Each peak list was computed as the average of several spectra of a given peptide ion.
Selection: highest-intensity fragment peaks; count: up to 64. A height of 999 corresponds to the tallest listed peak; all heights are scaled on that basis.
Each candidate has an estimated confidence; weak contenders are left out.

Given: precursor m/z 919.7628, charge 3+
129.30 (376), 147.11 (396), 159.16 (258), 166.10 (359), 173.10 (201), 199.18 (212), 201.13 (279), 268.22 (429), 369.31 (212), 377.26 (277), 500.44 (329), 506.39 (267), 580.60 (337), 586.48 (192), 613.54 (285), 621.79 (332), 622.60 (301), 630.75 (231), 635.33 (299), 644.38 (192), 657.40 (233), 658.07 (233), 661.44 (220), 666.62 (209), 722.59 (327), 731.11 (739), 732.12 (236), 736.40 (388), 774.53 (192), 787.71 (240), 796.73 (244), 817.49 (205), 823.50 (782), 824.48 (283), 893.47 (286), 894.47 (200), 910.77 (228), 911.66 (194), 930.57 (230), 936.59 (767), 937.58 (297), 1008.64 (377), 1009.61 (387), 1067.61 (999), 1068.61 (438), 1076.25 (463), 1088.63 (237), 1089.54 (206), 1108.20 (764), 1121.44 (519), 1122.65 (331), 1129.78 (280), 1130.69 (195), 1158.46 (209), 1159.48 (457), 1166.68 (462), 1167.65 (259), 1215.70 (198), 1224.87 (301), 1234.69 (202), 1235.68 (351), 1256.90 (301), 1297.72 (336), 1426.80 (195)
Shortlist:
1. QRM(+15.99)QEQLSAATAEMVMLSTEETEK (99%)
Mods: oxidation on M3
Chemical formula: C111H189N31O44S3
From protein: Eukaryotic translation initiation factor 5 (EIF5, P55876)
Stretches of unproven order: Q1-Q6, S8-A9, T22-E23
Annotation:
y9 1067.61
y7 823.50
y8 936.59
b13^2+ 731.11
y10 1166.68
y9 isotope 1068.61
b2-NH3 268.22
y1 147.11
y6 736.40
y1-H2O 129.30
b10^2+ 580.60
y11 1297.72
y5 635.33
y8 isotope 937.58
y7 isotope 824.48
y3 377.26
y4 506.39
y10 isotope 1167.65
b14^2+ 796.73
b14-H2O^2+ 787.71
b9 1088.63
b12-H2O^2+ 657.40
b11^2+ 630.75
b7 930.57
a5 661.44
b12^2+ 666.62
b9 isotope 1089.54
b6 817.49
y12 1426.80

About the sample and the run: Sample source (organism): Zea mays. Fragmentation | HCD. Fragment m/z values are accurate only to about 0.5.